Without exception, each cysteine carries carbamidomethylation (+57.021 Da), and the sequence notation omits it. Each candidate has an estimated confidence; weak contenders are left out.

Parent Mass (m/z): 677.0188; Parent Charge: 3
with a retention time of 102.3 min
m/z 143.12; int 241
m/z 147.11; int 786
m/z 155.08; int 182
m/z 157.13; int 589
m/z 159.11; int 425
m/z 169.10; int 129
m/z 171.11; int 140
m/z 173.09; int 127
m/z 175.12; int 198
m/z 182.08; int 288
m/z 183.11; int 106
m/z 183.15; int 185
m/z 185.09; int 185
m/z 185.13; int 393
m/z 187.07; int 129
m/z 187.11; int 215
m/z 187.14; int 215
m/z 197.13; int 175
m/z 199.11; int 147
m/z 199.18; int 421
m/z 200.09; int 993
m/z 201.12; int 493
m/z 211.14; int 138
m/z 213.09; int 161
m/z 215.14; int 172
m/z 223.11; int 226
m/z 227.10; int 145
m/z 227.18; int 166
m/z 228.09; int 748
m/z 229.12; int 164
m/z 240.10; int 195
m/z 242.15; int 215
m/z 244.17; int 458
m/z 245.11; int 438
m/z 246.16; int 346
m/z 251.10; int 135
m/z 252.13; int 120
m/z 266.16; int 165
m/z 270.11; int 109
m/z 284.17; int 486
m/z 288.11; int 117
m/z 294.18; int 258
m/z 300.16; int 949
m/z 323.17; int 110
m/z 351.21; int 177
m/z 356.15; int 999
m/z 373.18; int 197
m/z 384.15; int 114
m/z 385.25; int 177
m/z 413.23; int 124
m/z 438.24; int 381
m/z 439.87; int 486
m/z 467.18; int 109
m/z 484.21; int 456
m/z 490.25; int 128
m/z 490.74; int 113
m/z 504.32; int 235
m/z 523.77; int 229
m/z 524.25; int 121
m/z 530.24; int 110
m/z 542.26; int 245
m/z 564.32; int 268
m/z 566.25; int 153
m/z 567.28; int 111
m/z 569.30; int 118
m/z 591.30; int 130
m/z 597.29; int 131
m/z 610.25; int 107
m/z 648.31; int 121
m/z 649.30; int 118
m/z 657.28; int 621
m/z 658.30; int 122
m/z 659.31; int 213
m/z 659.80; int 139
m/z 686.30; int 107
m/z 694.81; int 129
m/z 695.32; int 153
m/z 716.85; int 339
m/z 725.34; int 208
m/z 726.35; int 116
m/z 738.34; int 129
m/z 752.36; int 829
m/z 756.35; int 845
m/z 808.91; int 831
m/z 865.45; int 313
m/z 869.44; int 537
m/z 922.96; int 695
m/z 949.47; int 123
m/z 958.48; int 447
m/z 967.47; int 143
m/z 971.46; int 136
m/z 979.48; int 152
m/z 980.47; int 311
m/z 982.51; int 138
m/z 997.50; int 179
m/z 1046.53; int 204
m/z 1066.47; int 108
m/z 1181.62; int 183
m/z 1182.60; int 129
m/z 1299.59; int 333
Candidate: LADILAHRGDLESAESGFK (99%)
PTMs: none; Theoretical neutral mass: 2028.0276 Da; Matched intensity: 28%; Bonds covered: 14 of 18; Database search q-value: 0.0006; Organism: Caenorhabditis elegans; Neutral mass: 2028.035 Da
Peak assignments:
* 147.11 = y1
* 157.13 = a2
* 185.13 = b2
* 294.18 = y2
* 300.16 = b3
* 351.21 = y3
* 438.24 = y4
* 567.28 = y5
* 648.31 = y12(2+)
* 716.85 = y13(2+)
* 725.34 = y7
* 752.36 = y14(2+)
* 808.91 = y15(2+)
* 865.45 = y16(2+)
* 922.96 = y17(2+)
* 949.47 = y9-18
* 958.48 = y18(2+)
* 967.47 = y9

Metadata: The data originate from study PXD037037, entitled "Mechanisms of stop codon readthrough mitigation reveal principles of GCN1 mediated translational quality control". The study's record names Caenorhabditis elegans and Homo sapiens. Proteins were proteolysed with trypsin. Instrument used: Q Exactive HF. Fragmentation used: HCD.